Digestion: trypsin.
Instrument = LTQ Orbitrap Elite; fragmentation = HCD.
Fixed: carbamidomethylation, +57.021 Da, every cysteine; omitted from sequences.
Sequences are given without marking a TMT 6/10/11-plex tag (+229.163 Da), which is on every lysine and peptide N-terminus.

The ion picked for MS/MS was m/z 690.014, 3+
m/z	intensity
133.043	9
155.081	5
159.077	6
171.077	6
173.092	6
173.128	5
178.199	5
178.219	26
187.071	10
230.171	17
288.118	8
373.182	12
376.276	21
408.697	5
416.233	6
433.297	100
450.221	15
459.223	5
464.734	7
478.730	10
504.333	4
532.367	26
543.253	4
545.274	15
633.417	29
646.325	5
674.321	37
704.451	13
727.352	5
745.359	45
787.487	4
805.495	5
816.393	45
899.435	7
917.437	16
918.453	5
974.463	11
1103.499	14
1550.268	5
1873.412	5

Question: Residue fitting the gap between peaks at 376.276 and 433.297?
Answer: The separation is 57.021, consistent with glycine (G) at residue mass 57.021.

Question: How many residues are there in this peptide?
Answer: Its length is 16 residues.

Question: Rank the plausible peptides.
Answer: DAEEAATGECTATVGK
Assignment confidence: 99%
Other possibilities: -

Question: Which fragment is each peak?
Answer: imm(C(cam)) = 133.04; int. AT-18 = 155.08; int. TG = 159.08; int. AT = 173.09; int. GE = 187.07; tag ion = 230.17; int. TGE = 288.12; y1 = 376.28; b2 = 416.23; y2 = 433.30; y3 = 532.37; b3 = 545.27; y4 = 633.42; a4 = 646.33; b4 = 674.32; y5 = 704.45; b5-18 = 727.35; b5 = 745.36; y6-18 = 787.49; y6 = 805.50; b6 = 816.39; b7-18 = 899.44; b7 = 917.44; b8 = 974.46; b9 = 1103.50